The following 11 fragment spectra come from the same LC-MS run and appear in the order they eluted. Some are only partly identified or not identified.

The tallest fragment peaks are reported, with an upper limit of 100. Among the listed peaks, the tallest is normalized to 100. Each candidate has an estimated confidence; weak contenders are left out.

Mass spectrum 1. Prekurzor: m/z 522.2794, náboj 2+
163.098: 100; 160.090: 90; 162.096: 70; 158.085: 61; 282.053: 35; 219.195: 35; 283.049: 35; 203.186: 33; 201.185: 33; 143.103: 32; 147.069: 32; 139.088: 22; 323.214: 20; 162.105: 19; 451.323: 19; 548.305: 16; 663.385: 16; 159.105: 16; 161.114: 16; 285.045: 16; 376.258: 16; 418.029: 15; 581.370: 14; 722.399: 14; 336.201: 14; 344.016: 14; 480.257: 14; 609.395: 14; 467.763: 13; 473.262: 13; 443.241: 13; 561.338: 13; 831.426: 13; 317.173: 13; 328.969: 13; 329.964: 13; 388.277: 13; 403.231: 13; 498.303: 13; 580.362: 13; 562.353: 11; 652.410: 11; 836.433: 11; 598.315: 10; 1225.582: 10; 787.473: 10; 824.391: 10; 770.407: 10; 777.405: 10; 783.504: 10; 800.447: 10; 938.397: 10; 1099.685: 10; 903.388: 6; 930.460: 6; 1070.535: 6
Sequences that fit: unassigned

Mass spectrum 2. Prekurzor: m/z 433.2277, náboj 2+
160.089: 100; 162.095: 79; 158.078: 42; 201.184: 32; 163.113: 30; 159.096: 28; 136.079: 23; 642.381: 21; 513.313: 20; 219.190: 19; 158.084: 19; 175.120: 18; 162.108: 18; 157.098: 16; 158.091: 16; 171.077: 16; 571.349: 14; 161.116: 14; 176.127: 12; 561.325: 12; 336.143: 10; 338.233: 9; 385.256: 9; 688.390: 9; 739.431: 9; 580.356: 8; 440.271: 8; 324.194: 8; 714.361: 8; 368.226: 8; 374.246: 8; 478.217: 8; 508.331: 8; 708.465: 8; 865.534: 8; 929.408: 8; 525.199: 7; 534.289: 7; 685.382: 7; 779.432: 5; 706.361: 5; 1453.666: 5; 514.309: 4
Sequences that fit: not identified

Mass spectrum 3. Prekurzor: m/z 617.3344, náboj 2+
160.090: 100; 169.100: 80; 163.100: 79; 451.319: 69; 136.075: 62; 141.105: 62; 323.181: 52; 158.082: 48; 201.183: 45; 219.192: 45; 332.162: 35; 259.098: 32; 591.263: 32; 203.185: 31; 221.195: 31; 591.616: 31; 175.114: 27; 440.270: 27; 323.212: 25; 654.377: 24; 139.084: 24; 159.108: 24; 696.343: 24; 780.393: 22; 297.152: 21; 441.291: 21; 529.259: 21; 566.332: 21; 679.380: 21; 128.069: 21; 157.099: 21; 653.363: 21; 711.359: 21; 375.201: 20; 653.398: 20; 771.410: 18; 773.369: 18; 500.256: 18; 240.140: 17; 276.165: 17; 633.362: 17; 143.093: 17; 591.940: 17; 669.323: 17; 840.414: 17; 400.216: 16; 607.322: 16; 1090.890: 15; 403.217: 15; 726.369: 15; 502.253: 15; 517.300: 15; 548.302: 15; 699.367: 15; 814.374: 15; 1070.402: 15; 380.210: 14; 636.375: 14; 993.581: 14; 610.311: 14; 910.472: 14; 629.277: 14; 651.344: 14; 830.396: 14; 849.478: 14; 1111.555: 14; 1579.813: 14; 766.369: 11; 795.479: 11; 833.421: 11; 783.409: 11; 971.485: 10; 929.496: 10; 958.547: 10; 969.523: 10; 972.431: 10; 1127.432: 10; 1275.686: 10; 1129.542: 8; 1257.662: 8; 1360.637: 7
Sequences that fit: no confident match

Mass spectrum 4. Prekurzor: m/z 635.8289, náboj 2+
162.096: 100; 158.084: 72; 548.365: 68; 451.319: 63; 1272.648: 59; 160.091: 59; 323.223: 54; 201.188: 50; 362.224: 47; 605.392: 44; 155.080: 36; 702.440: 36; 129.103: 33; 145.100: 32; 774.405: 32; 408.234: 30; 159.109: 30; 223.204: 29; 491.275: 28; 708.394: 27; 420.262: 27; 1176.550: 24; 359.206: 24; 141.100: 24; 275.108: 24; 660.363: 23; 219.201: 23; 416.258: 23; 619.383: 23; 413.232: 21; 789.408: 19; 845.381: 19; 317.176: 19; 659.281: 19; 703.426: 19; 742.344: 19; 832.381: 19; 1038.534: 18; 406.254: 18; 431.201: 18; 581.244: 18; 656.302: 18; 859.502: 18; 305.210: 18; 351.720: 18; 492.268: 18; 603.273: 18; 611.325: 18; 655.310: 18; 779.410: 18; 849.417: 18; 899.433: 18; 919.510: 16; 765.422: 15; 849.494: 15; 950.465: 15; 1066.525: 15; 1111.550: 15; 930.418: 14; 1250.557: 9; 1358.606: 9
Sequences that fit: no peptide assigned

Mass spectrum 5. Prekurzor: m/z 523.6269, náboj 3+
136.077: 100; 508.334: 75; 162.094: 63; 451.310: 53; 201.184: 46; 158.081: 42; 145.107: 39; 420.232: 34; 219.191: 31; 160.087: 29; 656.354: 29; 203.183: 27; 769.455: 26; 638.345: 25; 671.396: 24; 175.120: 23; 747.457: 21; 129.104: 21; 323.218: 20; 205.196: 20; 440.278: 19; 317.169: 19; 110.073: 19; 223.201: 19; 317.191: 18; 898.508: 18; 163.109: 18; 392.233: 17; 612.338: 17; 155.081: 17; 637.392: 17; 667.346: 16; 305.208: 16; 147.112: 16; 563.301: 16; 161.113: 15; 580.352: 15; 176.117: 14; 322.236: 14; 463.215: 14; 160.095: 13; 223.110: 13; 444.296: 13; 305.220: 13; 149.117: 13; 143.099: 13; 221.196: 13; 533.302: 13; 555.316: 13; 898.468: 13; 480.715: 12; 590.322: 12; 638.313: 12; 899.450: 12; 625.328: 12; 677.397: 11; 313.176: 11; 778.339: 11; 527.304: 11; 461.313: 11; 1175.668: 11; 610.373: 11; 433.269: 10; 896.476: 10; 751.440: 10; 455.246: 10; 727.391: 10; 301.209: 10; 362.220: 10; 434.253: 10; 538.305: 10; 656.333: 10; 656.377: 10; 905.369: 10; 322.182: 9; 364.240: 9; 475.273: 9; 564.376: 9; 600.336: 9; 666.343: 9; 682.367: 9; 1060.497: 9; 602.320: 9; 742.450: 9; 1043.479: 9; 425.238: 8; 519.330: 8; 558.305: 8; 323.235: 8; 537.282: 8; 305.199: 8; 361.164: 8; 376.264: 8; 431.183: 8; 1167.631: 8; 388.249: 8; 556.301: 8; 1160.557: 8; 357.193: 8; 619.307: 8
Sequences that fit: unidentified

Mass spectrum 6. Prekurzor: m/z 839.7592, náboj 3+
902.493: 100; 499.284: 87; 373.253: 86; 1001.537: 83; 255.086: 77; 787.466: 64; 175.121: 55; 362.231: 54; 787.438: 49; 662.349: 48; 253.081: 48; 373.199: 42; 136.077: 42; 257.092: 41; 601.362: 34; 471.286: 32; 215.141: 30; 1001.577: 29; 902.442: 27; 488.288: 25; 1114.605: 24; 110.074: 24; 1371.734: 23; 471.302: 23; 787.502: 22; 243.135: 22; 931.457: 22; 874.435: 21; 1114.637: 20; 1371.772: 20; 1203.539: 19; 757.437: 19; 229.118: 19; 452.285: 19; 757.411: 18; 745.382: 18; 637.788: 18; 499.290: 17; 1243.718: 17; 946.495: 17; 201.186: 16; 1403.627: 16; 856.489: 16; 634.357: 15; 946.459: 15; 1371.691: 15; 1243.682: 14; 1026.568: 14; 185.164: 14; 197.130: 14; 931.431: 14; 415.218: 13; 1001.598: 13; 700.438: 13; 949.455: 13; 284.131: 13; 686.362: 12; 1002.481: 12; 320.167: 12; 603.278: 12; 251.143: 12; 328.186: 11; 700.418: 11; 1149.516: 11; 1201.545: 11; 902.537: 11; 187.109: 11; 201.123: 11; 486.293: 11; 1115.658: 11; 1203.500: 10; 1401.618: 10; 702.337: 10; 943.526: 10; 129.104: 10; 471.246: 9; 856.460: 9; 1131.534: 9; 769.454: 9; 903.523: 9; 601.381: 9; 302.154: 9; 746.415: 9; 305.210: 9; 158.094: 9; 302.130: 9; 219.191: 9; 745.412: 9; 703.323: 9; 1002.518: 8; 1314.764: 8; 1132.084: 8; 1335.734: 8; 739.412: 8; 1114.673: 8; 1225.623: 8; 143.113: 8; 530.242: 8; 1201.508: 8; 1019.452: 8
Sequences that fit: no reliable match

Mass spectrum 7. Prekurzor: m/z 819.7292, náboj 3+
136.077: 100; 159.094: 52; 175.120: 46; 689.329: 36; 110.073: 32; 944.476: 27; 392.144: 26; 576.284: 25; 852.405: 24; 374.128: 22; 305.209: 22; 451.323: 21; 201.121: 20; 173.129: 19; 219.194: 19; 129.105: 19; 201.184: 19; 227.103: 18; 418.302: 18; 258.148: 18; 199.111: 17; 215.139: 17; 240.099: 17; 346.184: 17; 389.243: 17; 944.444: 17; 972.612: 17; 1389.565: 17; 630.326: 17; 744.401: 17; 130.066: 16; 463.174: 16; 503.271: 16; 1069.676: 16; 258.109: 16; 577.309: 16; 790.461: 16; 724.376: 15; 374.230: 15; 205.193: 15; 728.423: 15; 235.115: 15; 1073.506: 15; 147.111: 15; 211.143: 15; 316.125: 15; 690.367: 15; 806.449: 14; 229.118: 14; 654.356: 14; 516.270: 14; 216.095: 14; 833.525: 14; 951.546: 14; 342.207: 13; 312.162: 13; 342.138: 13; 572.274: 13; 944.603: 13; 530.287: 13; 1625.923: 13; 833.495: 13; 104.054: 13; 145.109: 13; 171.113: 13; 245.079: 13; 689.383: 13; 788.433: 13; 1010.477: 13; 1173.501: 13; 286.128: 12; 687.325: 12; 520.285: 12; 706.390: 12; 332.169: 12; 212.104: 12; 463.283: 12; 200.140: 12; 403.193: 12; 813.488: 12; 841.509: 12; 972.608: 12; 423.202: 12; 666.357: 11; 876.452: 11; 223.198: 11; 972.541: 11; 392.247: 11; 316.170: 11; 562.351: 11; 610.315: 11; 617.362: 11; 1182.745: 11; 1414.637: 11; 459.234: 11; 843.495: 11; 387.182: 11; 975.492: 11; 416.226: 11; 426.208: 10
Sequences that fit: no reliable match

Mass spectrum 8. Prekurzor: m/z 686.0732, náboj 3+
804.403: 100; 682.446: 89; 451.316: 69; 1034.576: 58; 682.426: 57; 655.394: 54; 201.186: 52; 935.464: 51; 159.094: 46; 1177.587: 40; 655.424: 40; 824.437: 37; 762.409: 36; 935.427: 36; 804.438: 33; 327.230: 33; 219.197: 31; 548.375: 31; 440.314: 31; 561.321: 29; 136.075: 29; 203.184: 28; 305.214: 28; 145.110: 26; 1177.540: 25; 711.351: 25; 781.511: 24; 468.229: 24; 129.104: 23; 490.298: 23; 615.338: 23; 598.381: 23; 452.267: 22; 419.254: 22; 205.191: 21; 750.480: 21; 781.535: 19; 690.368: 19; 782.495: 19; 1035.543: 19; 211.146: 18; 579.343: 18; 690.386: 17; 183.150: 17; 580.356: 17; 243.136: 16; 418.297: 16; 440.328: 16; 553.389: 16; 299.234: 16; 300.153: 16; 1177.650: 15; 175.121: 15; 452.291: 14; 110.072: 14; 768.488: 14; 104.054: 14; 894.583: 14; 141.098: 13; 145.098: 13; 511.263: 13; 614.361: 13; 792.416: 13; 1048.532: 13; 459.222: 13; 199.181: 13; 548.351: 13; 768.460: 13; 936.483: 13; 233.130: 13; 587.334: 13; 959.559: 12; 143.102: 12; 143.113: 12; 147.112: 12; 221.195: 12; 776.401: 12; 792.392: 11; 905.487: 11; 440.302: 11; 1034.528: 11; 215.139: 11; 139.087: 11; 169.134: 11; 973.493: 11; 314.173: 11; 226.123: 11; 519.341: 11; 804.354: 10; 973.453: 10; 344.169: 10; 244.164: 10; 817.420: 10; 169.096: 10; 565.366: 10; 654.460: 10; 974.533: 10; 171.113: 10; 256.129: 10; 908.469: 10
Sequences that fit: unidentified

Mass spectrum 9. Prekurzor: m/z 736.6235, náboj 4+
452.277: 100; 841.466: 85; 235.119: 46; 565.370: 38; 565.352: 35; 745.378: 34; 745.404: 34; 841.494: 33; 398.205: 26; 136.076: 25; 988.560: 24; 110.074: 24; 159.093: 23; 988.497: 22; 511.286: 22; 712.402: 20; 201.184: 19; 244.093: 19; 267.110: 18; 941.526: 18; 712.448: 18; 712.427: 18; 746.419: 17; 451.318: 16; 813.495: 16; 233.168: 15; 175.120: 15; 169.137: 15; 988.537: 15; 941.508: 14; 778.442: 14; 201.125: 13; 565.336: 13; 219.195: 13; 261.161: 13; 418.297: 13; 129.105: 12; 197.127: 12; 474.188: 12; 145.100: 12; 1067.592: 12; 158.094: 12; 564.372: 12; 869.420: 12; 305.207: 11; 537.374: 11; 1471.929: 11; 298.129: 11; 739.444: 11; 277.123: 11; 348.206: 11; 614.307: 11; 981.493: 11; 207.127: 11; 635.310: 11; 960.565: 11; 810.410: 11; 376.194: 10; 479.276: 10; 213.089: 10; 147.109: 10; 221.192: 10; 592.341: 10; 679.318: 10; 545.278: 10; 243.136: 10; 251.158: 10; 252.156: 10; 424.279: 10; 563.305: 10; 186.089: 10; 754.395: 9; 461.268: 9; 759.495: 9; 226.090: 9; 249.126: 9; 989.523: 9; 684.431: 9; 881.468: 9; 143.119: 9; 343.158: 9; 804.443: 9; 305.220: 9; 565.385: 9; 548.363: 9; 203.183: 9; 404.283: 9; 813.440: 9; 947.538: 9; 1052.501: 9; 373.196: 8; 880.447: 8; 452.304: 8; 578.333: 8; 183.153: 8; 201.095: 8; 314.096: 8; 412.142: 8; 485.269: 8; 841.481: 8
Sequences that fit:
#1 (itraq8)-FIFEFIQNADTDQEPVPHLHEL - 0.90
Organism: Felis catus
Matched peaks: 110.07 is imm H, 243.14 is y2-H2O, 373.20 is y6²⁺, 398.21 is y3, 424.28 is a1, 452.28 is b1, 511.29 is y4, 537.37 is a2, 565.37 is b2, 614.31 is int. PHLHE, 684.43 is a3, 712.43 is b3, 745.40 is y6, 841.48 is b4, 941.53 is y8, 988.54 is b5

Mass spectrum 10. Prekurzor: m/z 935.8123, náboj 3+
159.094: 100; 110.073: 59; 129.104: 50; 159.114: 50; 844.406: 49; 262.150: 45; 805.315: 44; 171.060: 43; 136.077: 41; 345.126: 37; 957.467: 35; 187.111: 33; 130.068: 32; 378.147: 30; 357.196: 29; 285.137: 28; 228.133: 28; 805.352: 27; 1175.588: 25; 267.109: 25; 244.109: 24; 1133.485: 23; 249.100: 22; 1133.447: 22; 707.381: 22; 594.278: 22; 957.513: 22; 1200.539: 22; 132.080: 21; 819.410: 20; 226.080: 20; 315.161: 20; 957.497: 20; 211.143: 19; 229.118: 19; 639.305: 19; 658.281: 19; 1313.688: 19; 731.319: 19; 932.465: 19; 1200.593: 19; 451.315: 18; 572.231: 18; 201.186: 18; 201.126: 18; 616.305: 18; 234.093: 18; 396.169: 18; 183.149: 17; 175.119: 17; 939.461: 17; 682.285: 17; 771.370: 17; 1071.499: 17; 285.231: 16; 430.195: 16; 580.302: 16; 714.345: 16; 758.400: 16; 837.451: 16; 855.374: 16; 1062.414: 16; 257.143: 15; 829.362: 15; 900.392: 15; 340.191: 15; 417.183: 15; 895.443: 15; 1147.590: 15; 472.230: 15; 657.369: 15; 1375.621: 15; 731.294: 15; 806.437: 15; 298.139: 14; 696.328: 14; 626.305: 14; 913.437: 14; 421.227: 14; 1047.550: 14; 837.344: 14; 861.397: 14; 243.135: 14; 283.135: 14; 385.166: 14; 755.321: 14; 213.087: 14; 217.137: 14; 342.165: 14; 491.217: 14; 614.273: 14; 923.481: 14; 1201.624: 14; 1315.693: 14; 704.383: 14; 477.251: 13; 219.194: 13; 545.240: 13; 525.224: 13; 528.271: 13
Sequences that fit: not identified

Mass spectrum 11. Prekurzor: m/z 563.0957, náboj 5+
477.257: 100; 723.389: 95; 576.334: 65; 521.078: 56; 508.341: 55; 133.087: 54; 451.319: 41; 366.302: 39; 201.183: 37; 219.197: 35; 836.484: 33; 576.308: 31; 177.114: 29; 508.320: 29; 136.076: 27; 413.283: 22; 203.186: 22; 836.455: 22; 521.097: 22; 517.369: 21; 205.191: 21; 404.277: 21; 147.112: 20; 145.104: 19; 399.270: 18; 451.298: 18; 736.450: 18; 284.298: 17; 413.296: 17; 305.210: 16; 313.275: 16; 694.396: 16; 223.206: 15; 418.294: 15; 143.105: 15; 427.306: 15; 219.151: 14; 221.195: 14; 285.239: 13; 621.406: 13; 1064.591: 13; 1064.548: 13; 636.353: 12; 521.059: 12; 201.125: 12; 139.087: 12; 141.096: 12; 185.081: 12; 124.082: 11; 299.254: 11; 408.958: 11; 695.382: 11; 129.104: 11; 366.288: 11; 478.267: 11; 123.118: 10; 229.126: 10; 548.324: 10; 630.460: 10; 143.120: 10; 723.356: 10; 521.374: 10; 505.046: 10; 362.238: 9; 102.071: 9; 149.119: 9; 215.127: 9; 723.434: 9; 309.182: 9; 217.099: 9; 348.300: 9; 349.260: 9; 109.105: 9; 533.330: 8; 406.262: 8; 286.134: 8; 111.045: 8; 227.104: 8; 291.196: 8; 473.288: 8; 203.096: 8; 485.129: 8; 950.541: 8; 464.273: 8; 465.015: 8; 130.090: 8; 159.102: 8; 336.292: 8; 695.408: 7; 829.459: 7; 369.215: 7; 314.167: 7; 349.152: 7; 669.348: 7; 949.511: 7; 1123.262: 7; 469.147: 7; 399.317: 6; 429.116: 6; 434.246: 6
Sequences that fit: none found

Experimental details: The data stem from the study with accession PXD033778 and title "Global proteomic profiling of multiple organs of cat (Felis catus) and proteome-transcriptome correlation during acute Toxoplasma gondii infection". The analysed material came from Felis catus. Experimental condition: time: 7 days post-infection. The digesting enzyme was trypsin. The peptides were measured on TripleTOF 5600.